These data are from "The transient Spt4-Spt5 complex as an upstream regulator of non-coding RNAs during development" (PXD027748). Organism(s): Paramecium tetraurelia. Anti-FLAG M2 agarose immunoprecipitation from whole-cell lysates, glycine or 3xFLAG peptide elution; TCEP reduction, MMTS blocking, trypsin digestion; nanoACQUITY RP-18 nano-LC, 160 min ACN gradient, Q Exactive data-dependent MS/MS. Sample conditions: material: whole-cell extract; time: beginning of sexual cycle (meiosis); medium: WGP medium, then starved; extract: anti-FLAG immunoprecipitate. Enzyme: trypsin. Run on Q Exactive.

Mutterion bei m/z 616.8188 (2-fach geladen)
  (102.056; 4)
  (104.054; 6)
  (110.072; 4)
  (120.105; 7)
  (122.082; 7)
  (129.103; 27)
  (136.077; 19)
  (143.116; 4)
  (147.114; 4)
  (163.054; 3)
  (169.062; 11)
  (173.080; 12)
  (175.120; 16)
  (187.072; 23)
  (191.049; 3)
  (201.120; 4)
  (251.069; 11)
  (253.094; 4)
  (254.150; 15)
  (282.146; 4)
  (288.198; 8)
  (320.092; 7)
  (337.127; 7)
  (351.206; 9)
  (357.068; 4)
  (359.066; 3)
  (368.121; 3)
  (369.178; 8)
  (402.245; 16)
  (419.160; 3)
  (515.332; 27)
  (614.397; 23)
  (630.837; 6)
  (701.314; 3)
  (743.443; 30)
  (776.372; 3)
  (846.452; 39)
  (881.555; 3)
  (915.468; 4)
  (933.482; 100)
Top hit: EGISCEVINLR
Estimated probability: 0.99
PTMs: none | Formula: C51H89N15O18S | Calculated mass: 1231.6231 Da | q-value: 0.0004 | Order not fixed by the main ion series: E1-G2, N9-L10
Annotated peaks: 175.120 [y1], 402.245 [y3], 515.332 [y4], 614.397 [y5], 743.443 [y6], 846.452 [y7], 933.482 [y8], 187.072 [b2], 915.468 [y8-H2O], 169.062 [b2-H2O], 282.146 [b3-H2O], 369.178 [b4-H2O], 102.056 [a1], 163.054 [internal-SC-CO], 191.049 [internal-SC], 320.092 [internal-SCE], 419.160 [internal-SCEV]